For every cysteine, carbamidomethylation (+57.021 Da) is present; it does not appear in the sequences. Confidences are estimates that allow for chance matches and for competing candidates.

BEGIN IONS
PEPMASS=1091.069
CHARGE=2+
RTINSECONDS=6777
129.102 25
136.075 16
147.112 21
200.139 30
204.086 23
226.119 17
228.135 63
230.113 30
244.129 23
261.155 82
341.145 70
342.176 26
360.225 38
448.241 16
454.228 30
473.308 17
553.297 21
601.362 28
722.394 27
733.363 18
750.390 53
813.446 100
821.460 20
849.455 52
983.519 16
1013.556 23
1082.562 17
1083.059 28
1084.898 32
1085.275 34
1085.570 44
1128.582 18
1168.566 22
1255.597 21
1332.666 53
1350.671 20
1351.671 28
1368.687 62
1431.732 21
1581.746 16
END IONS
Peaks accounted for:
m/z 147.112: y1
m/z 261.155: y2
m/z 360.225: y3
m/z 473.308: y4
m/z 601.362: y5
m/z 813.446: y7
m/z 1013.556: y9
m/z 1128.582: y10
m/z 1332.666: y12
m/z 1431.732: y13
m/z 228.135: b2
m/z 342.176: b3
m/z 750.390: b7
m/z 849.455: b8
m/z 1168.566: b11
m/z 1255.597: b12
m/z 1368.687: b13
m/z 733.363: b14 2+
m/z 129.102: y1-H2O
m/z 244.129: y2-NH3
m/z 1350.671: b13-H2O
m/z 1351.671: b13-NH3
m/z 200.139: a2
m/z 722.394: a7
m/z 821.460: a8
m/z 1082.562: precursor-NH3 2+
m/z 341.145: internal-PDQ
m/z 454.228: internal-LPDQ
m/z 553.297: internal-PDQLV
m/z 1083.059: precursor-NH3 2+ isotope
Rank 1: NLNLTGHVGFDSLPDQLVNK [0.99]
Calculated monoisotopic mass: 2180.1226 Da
Share of listed intensity explained: 81%
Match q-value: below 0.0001

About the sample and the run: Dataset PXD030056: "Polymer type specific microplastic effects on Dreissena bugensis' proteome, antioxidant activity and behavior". Sampled organism(s): Dreissena rostriformis bugensis. Sample details: material: digestive gland. For digestion, trypsin was used. Acquisition instrument: Q Exactive HF-X.